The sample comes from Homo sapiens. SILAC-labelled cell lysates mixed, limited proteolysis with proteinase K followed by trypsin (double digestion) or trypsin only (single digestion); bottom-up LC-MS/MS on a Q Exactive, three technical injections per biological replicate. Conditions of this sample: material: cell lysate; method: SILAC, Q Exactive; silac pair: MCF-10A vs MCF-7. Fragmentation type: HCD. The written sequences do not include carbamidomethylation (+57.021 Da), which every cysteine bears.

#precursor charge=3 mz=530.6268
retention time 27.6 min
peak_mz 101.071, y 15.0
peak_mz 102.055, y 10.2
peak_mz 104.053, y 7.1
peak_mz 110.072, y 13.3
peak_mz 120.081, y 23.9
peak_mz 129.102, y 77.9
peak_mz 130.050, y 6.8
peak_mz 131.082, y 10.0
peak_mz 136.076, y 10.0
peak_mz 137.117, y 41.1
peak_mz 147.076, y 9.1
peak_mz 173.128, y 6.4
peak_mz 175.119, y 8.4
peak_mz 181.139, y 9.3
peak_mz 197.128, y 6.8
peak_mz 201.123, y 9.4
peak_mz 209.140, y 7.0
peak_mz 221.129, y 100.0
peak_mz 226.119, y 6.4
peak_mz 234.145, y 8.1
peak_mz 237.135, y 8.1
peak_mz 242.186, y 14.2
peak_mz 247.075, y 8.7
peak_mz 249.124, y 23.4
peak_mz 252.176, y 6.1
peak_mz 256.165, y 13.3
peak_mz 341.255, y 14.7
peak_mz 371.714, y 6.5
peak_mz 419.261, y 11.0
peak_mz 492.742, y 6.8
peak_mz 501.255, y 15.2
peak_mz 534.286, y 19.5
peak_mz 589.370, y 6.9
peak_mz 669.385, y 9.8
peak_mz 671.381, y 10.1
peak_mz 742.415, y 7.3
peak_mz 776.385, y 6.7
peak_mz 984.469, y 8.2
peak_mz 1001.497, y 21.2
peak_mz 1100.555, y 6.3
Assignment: TFIKVPQNQN[+0.9840]GKSK, probability 0.98
Modifications: deamidation on N10
Monoisotopic mass: 1588.8573 Da
Mass error: +0.8 ppm
Intensity explained: 66%
Species: Homo sapiens
Order not fixed by the main ion series: T1-F2, I3-K4, P6-Q7, N8-Q9, G11-K12, S13-K14
Fragment annotation:
peak_mz 101.071, y 15.0, assignment imm. Q
peak_mz 102.055, y 10.2, assignment none
peak_mz 104.053, y 7.1, assignment none
peak_mz 110.072, y 13.3, assignment none
peak_mz 120.081, y 23.9, assignment imm. F
peak_mz 129.102, y 77.9, assignment y(1)-H2O
peak_mz 130.050, y 6.8, assignment none
peak_mz 131.082, y 10.0, assignment none
peak_mz 136.076, y 10.0, assignment none
peak_mz 137.117, y 41.1, assignment none
peak_mz 147.076, y 9.1, assignment none
peak_mz 173.128, y 6.4, assignment none
peak_mz 175.119, y 8.4, assignment none
peak_mz 181.139, y 9.3, assignment none
peak_mz 197.128, y 6.8, assignment VP internal
peak_mz 201.123, y 9.4, assignment none
peak_mz 209.140, y 7.0, assignment none
peak_mz 221.129, y 100.0, assignment a(2)
peak_mz 226.119, y 6.4, assignment PQ internal
peak_mz 234.145, y 8.1, assignment y(2)
peak_mz 237.135, y 8.1, assignment none
peak_mz 242.186, y 14.2, assignment IK internal
peak_mz 247.075, y 8.7, assignment none
peak_mz 249.124, y 23.4, assignment b(2)
peak_mz 252.176, y 6.1, assignment none
peak_mz 256.165, y 13.3, assignment none
peak_mz 341.255, y 14.7, assignment IKV internal
peak_mz 371.714, y 6.5, assignment none
peak_mz 419.261, y 11.0, assignment y(4)
peak_mz 492.742, y 6.8, assignment y(9)-NH3^2
peak_mz 501.255, y 15.2, assignment y(9)^2
peak_mz 534.286, y 19.5, assignment y(5)
peak_mz 589.370, y 6.9, assignment b(5)
peak_mz 669.385, y 9.8, assignment none
peak_mz 671.381, y 10.1, assignment y(12)^2
peak_mz 742.415, y 7.3, assignment none
peak_mz 776.385, y 6.7, assignment y(7)
peak_mz 984.469, y 8.2, assignment y(9)-NH3
peak_mz 1001.497, y 21.2, assignment y(9)
peak_mz 1100.555, y 6.3, assignment y(10)